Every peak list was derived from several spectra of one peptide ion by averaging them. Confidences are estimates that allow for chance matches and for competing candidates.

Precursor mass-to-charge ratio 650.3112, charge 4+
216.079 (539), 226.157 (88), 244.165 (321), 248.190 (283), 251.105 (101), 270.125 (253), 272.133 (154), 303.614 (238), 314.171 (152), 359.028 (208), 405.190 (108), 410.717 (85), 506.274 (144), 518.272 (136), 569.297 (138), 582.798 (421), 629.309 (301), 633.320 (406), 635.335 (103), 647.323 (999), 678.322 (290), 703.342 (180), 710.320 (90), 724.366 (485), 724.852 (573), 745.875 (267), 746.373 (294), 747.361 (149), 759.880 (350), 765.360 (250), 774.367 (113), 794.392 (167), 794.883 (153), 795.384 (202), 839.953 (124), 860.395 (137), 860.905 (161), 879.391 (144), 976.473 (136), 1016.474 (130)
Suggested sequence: RDVRPPAGWEEPGASNNSGDNGSPK(+4.03), probability 90%
PTMs: a SILAC label on K25 | Molecular formula: C107H160[2H]4N36O40 | Theoretical neutral mass: 2597.2157 Da | Species: Escherichia coli
Peaks accounted for: 647.323 (b11++) | 724.366 (b13++) | 582.798 (b10++) | 759.880 (b14++) | 678.322 (y7+) | 248.190 (y2+) | 765.360 (y8+) | 795.384 (b15-NH3++ isotope) | 794.392 (b15-H2O++) | 860.905 (b16++ isotope) | 272.133 (b2+) | 794.883 (b15-NH3++) | 747.361 (y8-H2O+) | 879.391 (y9+) | 506.274 (y5+) | 860.395 (b16++) | 518.272 (b9++)

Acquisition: The sample originates from Escherichia coli. The peptide ions were fragmented by HCD.